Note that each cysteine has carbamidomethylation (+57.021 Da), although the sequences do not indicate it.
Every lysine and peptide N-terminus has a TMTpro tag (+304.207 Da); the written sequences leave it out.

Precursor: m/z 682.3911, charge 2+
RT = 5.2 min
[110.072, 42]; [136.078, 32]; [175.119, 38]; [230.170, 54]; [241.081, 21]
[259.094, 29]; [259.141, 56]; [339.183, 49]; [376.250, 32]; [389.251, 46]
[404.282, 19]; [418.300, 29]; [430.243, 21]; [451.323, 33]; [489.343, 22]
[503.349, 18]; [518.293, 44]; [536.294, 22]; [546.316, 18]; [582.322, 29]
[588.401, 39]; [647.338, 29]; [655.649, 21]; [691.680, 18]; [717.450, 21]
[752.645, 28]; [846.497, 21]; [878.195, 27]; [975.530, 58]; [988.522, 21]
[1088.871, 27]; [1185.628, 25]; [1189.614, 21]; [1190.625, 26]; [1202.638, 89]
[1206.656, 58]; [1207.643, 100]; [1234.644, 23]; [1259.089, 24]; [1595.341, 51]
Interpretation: ALVEEEITR (0.99)
PTMs: only the fixed ones | Intensity explained: 31% | Cleavages seen: 7 of 8 | Protein match: Cyclin-G-associated kinase (GAK, O14976) | Organism: Homo sapiens | Observed mass: 1362.768 Da | Residues whose order the peaks leave open: I7-T8
Ions assigned:
- 175.119: y1 +R
- 389.251: y3 +IT
- 518.293: y4 +E
- 647.338: y5 +E
- 988.522: y8 +LVE
- 376.250: b1 +A
- 489.343: b2 +L
- 588.401: b3 +V
- 717.450: b4 +E
- 846.497: b5 +E
- 975.530: b6 +E
- 259.141: y2-17

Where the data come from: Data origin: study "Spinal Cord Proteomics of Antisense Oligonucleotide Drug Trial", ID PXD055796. Biological source: Homo sapiens. Recorded for this sample: run type: fraction series; material: spinal cord tissue; extract: high-pH reversed-phase peptide fraction; fraction: 43. Protease for the digest: trypsin. Instrument = Orbitrap Astral; fragmentation = HCD.